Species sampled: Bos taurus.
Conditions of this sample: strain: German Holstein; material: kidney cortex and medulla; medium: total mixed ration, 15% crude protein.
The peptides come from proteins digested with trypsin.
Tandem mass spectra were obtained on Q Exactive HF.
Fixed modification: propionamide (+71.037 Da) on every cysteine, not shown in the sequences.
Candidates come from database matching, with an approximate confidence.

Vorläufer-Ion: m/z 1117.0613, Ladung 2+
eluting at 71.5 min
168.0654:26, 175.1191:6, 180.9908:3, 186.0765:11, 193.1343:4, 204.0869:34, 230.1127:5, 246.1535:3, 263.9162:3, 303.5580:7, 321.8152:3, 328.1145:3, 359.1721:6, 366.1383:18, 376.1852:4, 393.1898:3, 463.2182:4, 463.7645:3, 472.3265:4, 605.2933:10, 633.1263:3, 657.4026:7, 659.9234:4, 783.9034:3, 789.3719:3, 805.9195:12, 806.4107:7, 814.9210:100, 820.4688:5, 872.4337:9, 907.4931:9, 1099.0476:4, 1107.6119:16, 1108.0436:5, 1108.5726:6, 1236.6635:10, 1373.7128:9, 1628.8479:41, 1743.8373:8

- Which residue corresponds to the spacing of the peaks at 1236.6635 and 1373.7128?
  Difference 137.0493, in line with histidine (H) (residue mass 137.0589).

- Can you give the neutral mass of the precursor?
  Neutral mass: 2232.108 Da; formula: (m/z − 1.00728) × 2.

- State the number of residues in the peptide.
  It contains 21 residues.

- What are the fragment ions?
  175.1191 y1 +R, 246.1535 y2 +A, 472.3265 y4 +LL, 657.4026 y6 +GQ, 820.4688 y7 +Y, 907.4931 y8 +S, 1107.6119 y10 +SL, 1236.6635 y11 +E, 1373.7128 y12 +H, 1628.8479 y15 +PGT, 814.9210 y15^2+, 1743.8373 y16 +D, 872.4337 y16^2+, 230.1127 b3 +AAS, 605.2933 b6 +FLD, 805.9195 y15-H2O^2+, 806.4107 y15-NH3^2+, 359.1721 b4-H2O, 1108.0436 prec-H2O^2+, 1108.5726 prec-NH3^2+, 376.1852 internal FLD, 393.1898 internal PGTH, 463.2182 internal SFLD

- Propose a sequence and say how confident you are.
  * AASFLDPGTHESLSYGQLLAR, 99%